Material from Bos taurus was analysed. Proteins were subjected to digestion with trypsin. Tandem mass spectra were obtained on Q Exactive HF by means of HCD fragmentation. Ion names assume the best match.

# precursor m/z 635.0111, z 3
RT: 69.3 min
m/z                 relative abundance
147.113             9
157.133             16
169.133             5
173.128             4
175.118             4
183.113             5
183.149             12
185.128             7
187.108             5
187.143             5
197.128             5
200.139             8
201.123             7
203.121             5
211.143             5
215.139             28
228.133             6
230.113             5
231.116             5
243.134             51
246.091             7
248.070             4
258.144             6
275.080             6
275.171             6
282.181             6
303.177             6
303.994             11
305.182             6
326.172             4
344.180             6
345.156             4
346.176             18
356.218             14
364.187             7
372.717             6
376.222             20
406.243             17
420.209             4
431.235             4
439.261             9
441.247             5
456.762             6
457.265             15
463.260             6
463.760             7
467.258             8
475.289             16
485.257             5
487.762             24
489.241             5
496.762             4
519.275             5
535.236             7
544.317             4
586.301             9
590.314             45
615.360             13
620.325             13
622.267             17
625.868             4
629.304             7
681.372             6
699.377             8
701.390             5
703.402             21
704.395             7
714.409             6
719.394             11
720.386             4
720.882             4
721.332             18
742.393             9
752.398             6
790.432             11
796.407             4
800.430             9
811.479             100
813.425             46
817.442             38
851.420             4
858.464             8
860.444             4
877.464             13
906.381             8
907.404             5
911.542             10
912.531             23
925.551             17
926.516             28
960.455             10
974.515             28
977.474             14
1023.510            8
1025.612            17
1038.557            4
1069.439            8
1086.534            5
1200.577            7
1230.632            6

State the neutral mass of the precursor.
Multiplying (m/z − 1.00728) by 3 gives a neutral mass of 1902.011 Da.

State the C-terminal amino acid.
That is lysine (K).

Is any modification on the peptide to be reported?
The answer is no.

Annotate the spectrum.
147.113 is y1 | 305.182 is y3 | 420.209 is y4 | 519.275 is y5 | 620.325 is y6 | 719.394 is y7 | 790.432 is y8 | 877.464 is y9 | 974.515 is y10 | 487.762 is y10++ | 1230.632 is y14 | 720.882 is y16++ | 201.123 is b2 | 364.187 is b3 | 463.260 is b4 | 858.464 is b9 | 860.444 is y9-NH3 | 183.113 is b2-H2O | 346.176 is b3-H2O | 173.128 is a2

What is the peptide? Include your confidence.
VTYVPIAGGAPSAVTVDGTK (99%)
Probable co-eluting peptide: AIYHTLNLC(+57.02)NIDVTQK, charge 3, m/z 635.00; its peaks: 185.128 is b2 | 275.171 is y2 | 376.222 is y3 | 475.289 is y4 | 586.301 is b5 | 590.314 is y5 | 703.402 is y6 | 813.425 is b7 | 817.442 is y7 | 926.516 is b8 | 977.474 is y8 | 1086.534 is b9 | 1200.577 is b10